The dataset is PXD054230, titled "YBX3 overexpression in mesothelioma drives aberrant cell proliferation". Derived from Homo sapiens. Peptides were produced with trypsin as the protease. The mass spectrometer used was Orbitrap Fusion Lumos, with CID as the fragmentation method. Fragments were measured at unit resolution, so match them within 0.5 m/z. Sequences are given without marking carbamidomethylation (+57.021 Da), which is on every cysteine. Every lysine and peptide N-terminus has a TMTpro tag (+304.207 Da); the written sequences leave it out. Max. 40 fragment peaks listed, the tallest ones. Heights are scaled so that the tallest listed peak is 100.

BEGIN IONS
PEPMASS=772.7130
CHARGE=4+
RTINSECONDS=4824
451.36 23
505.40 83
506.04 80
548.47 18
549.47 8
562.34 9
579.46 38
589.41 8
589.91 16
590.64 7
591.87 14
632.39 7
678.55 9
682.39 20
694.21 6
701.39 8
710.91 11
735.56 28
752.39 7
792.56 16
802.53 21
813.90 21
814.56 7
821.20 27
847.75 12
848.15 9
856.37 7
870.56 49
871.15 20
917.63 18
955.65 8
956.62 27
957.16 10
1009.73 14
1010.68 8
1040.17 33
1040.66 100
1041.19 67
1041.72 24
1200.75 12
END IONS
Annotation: 451.36 [y_1], 548.47 [y_2], 1009.73 [y_7], 505.40 [y_7^2], 589.41 [y_9^2], 694.21 [b_8^2], 813.90 [b_11^2], 1040.17 [b_16^2], 1200.75 [b_6-18], 549.47 [y_2 13C]
Match: LKAEPAAPPAAPSTPAPPPAVPK (0.90)
PTMs: only the fixed ones
Error: -2.7 ppm
Backbone bonds with an ion: 6 of 22
Species: Homo sapiens
Observed mass: 3086.823 Da
Stretches of unproven order: L1-P8, P9-A11, P12-T14, P15-A16, P17-V21